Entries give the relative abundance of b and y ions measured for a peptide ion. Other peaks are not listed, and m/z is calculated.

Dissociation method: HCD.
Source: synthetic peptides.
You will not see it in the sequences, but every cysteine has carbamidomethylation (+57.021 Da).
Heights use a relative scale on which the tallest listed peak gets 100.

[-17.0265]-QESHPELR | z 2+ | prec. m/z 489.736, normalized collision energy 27
514.298 (100) [y4]
465.173 (45) [b4]
288.203 (18) [y2]
326.182 (9) [y5^2]
369.698 (9) [y6^2]
691.268 (9) [b6]
175.119 (5) [y1]
417.246 (3) [y3]
804.352 (2) [b7]
651.357 (1) [y5]

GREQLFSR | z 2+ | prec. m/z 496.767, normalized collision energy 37
175.119 (100) [y1]
779.405 (94) [y6]
584.315 (83) [b5]
522.303 (66) [y4]
650.362 (63) [y5]
409.219 (60) [y3]
471.231 (51) [b4]
731.383 (49) [b6]
262.151 (37) [y2]
343.172 (29) [b3]
214.130 (26) [b2]
818.416 (20) [b7]
468.257 (9) [y7^2]
292.661 (3) [b5^2]

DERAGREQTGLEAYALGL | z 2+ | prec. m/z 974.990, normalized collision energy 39
671.821 (100) [b12^2]
707.339 (52) [b13^2]
788.871 (49) [b14^2]
917.476 (42) [y17^2]
189.123 (33) [y2]
824.390 (33) [b15^2]
401.178 (21) [b3]
607.300 (17) [b11^2]
132.102 (14) [y1]
245.077 (12) [b2]
302.207 (10) [y3]
550.758 (10) [b10^2]
685.338 (10) [b6]
814.380 (6) [b7]
852.955 (5) [y16^2]
880.932 (5) [b16^2]
472.215 (4) [b4]
529.237 (4) [b5]

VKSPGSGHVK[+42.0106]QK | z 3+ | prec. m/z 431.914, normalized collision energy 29
533.786 (100) [y10^2]
490.270 (97) [y9^2]
882.479 (20) [y8]
228.171 (17) [b2]
445.277 (17) [y3]
597.833 (16) [y11^2]
441.743 (15) [y8^2]
544.345 (12) [y4]
147.113 (11) [y1]
315.203 (10) [b3]
275.171 (9) [y2]
738.426 (8) [y6]
825.458 (7) [y7]
979.532 (7) [y9]
413.233 (6) [y7^2]
681.404 (6) [y5]
341.206 (5) [y5^2]
369.716 (2) [y6^2]

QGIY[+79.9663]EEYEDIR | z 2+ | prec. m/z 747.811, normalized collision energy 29
288.203 (100) [y2]
1196.451 (73) [y8]
695.336 (53) [y5]
824.378 (47) [y6]
953.421 (46) [y7]
532.273 (28) [y4]
175.119 (25) [y1]
655.271 (22) [y9^2]
403.230 (21) [y3]
299.171 (14) [b3]
186.087 (11) [b2]
1309.535 (9) [y9]
1366.556 (3) [y10]

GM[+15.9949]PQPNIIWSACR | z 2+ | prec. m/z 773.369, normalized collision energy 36
1116.562 (100) [y9]
792.382 (21) [y6]
679.298 (19) [y5]
1341.673 (13) [y11]
175.119 (8) [y1]
205.064 (8) [b2]
493.219 (8) [y4]
905.466 (7) [y7]
1019.509 (6) [y8]
406.187 (2) [y3]
558.785 (2) [y9^2]
1244.620 (2) [y10]

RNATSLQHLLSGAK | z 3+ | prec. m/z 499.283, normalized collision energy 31
771.411 (100) [b7]
454.738 (83) [b8^2]
725.430 (63) [y7]
511.281 (57) [b9^2]
530.268 (57) [b5]
588.372 (54) [y6]
643.352 (54) [b6]
475.287 (51) [y5]
363.219 (49) [y7^2]
147.113 (34) [y1]
362.203 (23) [y4]
567.823 (23) [b10^2]
639.849 (23) [b12^2]
675.368 (17) [b13^2]
275.171 (11) [y3]
611.339 (11) [b11^2]
443.236 (9) [b4]
853.489 (9) [y8]
908.470 (9) [b8]
218.150 (6) [y2]
483.790 (3) [y9^2]

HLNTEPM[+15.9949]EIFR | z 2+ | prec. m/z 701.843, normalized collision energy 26
251.150 (100) [b2]
1152.535 (100) [y9]
808.402 (42) [y6]
595.283 (28) [b5]
1265.620 (25) [y10]
1038.492 (22) [y8]
937.445 (10) [y7]
365.193 (8) [b3]
435.271 (5) [y3]
466.241 (5) [b4]
175.119 (4) [y1]
633.313 (4) [y10^2]
322.187 (3) [y2]
968.414 (3) [b8]
404.705 (2) [y6^2]
484.711 (2) [b8^2]
692.336 (2) [b6]
1228.567 (2) [b10]
1081.498 (1) [b9]

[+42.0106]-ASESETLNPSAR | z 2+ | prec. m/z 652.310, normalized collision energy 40
430.241 (100) [y4]
544.284 (62) [y5]
758.416 (58) [y7]
175.119 (53) [y1]
974.490 (48) [y9]
201.087 (33) [b2]
657.368 (31) [y6]
887.458 (29) [y8]
330.130 (19) [b3]
246.156 (10) [y2]
417.162 (9) [b4]

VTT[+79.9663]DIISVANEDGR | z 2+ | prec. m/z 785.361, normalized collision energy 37
847.390 (100) [y8]
960.474 (67) [y9]
661.290 (36) [y6]
232.140 (32) [y2]
760.358 (20) [y7]
1073.559 (17) [y10]
735.827 (12) [y13^2]
175.119 (11) [y1]
590.253 (11) [y5]
1188.585 (11) [y11]
347.167 (8) [y3]
201.123 (6) [b2]
476.210 (3) [y4]
497.164 (3) [b4]

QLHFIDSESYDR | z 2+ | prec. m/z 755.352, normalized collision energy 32
175.119 (100) [y1]
1131.495 (100) [y9]
984.427 (99) [y8]
634.781 (69) [y10^2]
871.343 (63) [y7]
756.316 (56) [y6]
1268.554 (41) [y10]
379.209 (39) [b3]
242.150 (27) [b2]
669.284 (18) [y5]
540.241 (15) [y4]
526.277 (8) [b4]
492.717 (7) [y8^2]
453.209 (4) [y3]
691.323 (4) [y11^2]